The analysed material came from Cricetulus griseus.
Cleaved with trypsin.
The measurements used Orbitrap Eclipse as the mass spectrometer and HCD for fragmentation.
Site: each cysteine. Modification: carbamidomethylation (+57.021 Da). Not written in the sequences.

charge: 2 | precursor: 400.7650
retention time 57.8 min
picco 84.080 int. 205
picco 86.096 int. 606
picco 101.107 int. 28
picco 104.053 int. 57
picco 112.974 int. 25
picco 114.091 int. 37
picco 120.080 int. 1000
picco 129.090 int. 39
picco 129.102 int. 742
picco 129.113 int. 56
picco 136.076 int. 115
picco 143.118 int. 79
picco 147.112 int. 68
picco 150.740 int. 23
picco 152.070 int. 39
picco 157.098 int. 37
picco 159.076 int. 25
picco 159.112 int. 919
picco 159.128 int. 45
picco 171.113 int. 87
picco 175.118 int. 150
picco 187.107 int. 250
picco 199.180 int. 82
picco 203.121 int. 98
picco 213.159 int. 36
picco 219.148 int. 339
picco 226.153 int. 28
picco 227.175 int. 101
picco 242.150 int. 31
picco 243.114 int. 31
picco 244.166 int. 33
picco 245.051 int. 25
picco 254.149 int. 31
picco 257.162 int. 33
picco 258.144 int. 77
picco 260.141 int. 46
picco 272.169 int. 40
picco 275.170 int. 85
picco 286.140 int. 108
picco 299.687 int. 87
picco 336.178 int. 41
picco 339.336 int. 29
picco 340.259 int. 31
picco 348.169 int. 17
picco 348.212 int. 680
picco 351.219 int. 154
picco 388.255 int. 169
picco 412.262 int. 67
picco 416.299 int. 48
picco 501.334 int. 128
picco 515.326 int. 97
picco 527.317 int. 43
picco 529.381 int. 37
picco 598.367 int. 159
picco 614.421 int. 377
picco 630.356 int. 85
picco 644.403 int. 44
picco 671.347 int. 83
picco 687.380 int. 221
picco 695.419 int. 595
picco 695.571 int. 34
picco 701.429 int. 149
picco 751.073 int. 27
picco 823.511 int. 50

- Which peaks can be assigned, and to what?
  y1 +K at 147.112 | y2 +Q at 275.170 | y3 +L at 388.255 | y4 +L at 501.334 | y5 +L at 614.421 | b2 +SV at 187.107 | y1-18 at 129.102 | y2-18 at 257.162 | y2-17 at 258.144 | a2 at 159.112 | internal LLL at 340.259 | imm. K-17 at 84.080 | imm. L/I at 86.096 | imm. K at 101.107

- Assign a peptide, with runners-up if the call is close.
  SVLLLQK
Confidence in the match: confident

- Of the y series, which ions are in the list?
  y1, y2, y3, y4 and y5.